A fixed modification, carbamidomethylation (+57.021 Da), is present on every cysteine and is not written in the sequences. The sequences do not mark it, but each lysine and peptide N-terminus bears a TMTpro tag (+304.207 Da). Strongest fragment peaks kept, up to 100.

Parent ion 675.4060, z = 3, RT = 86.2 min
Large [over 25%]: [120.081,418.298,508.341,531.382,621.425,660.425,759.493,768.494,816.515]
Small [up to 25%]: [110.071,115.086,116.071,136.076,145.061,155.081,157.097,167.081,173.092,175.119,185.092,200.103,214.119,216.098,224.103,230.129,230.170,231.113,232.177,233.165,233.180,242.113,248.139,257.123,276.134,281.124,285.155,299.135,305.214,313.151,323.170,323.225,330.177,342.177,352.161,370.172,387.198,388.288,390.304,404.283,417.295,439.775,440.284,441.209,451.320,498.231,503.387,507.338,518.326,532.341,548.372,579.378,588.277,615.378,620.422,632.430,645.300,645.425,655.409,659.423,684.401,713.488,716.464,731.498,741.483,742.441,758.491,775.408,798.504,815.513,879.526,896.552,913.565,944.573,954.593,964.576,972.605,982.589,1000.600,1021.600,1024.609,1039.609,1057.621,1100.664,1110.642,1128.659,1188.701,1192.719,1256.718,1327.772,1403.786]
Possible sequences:
  LIEVGPSGAQFLGK [99%]
Modified residues: only the fixed ones | Calculated mass: 2023.1963 Da | Precursor error: -0.1 ppm | Explained intensity: 82% | Neutral mass: 2023.196 Da | Order taken from the database: none
Fragment ions: 451.320 (y1), 508.341 (y2), 621.425 (y3), 768.494 (y4), 896.552 (y5), 1024.609 (y7), 418.298 (b1), 531.382 (b2), 660.425 (b3), 759.493 (b4), 816.515 (b5), 913.565 (b6), 1000.600 (b7), 1057.621 (b8), 1128.659 (b9), 1256.718 (b10), 1403.786 (b11), 879.526 (y5-NH3), 741.483 (b4-H2O), 798.504 (b5-H2O), 982.589 (b7-H2O), 1039.609 (b8-H2O), 1110.642 (b9-H2O), 390.304 (a1), 503.387 (a2), 632.430 (a3), 731.498 (a4), 972.605 (a7), 1100.664 (a9), 145.061 (int. SG), 155.081 (int. GP), 157.097 (int. VG), 167.081 (int. PS-H2O), 185.092 (int. PS), 200.103 (int. AQ), 216.098 (int. SGA), 224.103 (int. GPS-H2O), 242.113 (int. GPS), 248.139 (int. QF-CO), 257.123 (int. GAQ), 276.134 (int. QF), 299.135 (int. GPSG), 313.151 (int. PSGA), 441.209 (int. PSGAQ), 588.277 (int. PSGAQF), 120.081 (imm F), 305.214 (cleaved tag)

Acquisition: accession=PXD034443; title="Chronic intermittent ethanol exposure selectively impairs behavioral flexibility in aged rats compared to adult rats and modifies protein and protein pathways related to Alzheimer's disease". organism=Rattus norvegicus. The proteins underwent trypsin digestion. Instrument: Q Exactive HF.